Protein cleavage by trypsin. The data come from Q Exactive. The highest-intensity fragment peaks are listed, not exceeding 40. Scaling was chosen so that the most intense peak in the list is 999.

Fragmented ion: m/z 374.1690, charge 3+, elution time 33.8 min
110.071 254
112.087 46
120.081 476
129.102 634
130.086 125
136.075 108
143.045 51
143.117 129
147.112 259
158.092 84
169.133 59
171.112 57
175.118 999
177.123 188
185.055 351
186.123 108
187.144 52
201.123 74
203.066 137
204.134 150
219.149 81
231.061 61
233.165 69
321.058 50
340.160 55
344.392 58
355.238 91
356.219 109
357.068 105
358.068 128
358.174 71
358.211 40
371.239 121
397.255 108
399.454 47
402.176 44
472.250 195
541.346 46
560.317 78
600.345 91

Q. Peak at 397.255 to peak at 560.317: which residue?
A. Observed difference: 163.062. Matching residue: tyrosine (Y). Residue mass: 163.063.

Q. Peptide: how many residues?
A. 9 residues long.

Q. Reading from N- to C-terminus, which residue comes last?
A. K, that is, lysine.

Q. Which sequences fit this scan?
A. DDDNTYHLK (98%)

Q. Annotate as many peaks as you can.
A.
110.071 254 immonium H
112.087 46 unknown
120.081 476 unknown
129.102 634 y(1)-H2O
130.086 125 y(1)-NH3
136.075 108 immonium Y
143.045 51 unknown
143.117 129 unknown
147.112 259 y(1)
158.092 84 unknown
169.133 59 unknown
171.112 57 unknown
175.118 999 unknown
177.123 188 unknown
185.055 351 unknown
186.123 108 unknown
187.144 52 unknown
201.123 74 unknown
203.066 137 a(2)
204.134 150 unknown
219.149 81 unknown
231.061 61 b(2)
233.165 69 unknown
321.058 50 unknown
340.160 55 unknown
344.392 58 unknown
355.238 91 unknown
356.219 109 unknown
357.068 105 unknown
358.068 128 unknown
358.174 71 unknown
358.211 40 unknown
371.239 121 unknown
397.255 108 y(3)
399.454 47 unknown
402.176 44 unknown
472.250 195 unknown
541.346 46 unknown
560.317 78 y(4)
600.345 91 unknown

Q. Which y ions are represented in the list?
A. y1, y3 and y4.

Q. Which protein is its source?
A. CDP-diacylglycerol--serine O-phosphatidyltransferase PssA (pssA, P23830, Escherichia coli), residues 351 to 359.

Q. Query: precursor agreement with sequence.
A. Against the calculated m/z of 374.1684, the error is +1.7 ppm.

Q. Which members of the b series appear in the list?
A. b2.